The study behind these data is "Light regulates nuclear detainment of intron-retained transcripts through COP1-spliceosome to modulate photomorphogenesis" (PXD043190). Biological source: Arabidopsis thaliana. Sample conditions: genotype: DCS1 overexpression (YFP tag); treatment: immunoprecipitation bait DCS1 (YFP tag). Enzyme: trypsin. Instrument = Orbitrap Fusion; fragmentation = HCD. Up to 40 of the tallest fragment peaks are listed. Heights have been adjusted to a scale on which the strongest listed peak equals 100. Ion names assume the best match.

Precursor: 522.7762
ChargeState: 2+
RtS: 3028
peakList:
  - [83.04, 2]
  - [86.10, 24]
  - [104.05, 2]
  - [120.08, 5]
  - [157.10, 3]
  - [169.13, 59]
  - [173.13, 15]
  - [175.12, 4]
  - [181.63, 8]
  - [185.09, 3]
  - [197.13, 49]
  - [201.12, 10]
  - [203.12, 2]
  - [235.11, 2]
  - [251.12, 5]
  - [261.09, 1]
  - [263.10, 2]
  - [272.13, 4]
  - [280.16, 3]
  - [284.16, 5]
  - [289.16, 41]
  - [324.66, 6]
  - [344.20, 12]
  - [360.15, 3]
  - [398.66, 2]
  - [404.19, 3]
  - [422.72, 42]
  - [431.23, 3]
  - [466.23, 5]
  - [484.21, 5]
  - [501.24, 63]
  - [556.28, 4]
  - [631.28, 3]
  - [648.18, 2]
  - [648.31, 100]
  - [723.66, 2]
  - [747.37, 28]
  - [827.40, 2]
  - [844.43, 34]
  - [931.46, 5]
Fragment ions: 175.12 y1 | 289.16 y2 | 404.19 y3 | 501.24 y4 | 251.12 y4^2 | 648.31 y5 | 324.66 y5^2 | 747.37 y6 | 844.43 y7 | 422.72 y7^2 | 931.46 y8 | 466.23 y8^2 | 201.12 b2 | 272.13 y2-NH3 | 484.21 y4-NH3 | 631.28 y5-NH3 | 827.40 y7-NH3 | 280.16 b3-H2O | 173.13 a2 | 157.10 int(SP-CO) | 169.13 int(PV-CO) | 185.09 int(SP) | 197.13 int(PV) | 284.16 int(SPV) | 344.20 int(PVF) | 360.15 int(FPD) | 431.23 int(SPVF) | 556.28 int(PVFPD) | 86.10 imm L/I | 120.08 imm F
Peptide call: ISPVFPDNR - 99%
Calculated mass: 1043.5400 Da
Mass error: -2.1 ppm
Explained intensity: 96%
Precursor neutral mass: 1043.538 Da
Residues the ladder does not order: none